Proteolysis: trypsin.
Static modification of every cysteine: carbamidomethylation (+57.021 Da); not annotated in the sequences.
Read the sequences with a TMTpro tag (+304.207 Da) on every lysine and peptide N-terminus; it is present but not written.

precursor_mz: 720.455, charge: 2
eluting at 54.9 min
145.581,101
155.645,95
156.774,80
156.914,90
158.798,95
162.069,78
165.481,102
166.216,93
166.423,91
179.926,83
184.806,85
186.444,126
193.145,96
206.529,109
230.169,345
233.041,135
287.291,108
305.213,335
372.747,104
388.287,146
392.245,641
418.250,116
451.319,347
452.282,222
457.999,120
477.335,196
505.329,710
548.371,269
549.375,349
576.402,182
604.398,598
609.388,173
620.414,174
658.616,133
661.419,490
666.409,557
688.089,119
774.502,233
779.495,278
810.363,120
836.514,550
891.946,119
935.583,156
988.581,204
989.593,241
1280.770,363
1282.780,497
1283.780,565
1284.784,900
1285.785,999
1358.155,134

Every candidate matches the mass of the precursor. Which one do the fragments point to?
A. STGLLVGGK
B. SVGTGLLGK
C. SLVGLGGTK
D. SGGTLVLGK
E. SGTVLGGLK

C: SLVGLGGTK. Looking at matched b and y ions, we get 3 for A, 3 for B, 12 for C, 3 for D and 3 for E.

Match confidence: near certain
Marked peaks:
451.319  y1
609.388  y3
666.409  y4
779.495  y5
836.514  y6
935.583  y7
392.245  b1
505.329  b2
604.398  b3
661.419  b4
774.502  b5
989.593  b8
477.335  a2
576.402  a3
305.213  whole tag